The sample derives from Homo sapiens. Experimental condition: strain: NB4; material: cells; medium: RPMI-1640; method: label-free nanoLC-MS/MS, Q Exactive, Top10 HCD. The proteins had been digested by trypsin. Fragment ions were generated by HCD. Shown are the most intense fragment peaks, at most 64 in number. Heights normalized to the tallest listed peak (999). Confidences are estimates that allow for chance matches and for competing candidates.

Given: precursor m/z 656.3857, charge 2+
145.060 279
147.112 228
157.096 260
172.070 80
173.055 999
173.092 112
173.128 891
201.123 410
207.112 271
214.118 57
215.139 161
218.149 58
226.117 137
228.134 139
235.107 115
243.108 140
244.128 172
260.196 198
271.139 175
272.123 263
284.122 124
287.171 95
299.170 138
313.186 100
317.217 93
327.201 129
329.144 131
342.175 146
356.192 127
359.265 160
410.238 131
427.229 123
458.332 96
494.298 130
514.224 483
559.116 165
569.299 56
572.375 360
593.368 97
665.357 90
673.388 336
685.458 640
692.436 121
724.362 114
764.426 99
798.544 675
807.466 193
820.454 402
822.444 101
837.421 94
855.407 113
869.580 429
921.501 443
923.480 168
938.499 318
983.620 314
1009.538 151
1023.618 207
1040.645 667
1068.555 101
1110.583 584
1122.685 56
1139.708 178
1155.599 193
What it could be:
1) (carb)-EVGNALLNVVLK (firm, 99%)
Elemental formula: C58H102N16O18
Mass error: +0.8 ppm
Share of listed intensity explained: 54%
Protein: Mediator of RNA polymerase II transcription subunit 23 (MED23, Q9ULK4)
Position in protein: 1121-1132
Precursor neutral mass: 1310.757 Da
Order taken from the database: none
Ion assignments: 145.060 = a1, 147.112 = y1, 157.096 = int(VG), 172.070 = int(GN), 173.055 = b1, 214.118 = int(NV), 228.134 = int(LN), 243.108 = int(GNA), 244.128 = a2, 260.196 = y2, 271.139 = int(VGN), 272.123 = b2, 299.170 = int(NAL), 313.186 = int(NVV), 327.201 = int(LNV), 329.144 = b3, 342.175 = int(VGNA), 356.192 = int(GNAL), 359.265 = y3, 458.332 = y4, 514.224 = b5, 572.375 = y5, 685.458 = y6, 798.544 = y7, 869.580 = y8, 983.620 = y9, 1023.618 = y10-NH3, 1040.645 = y10, 1122.685 = y11-NH3, 1139.708 = y11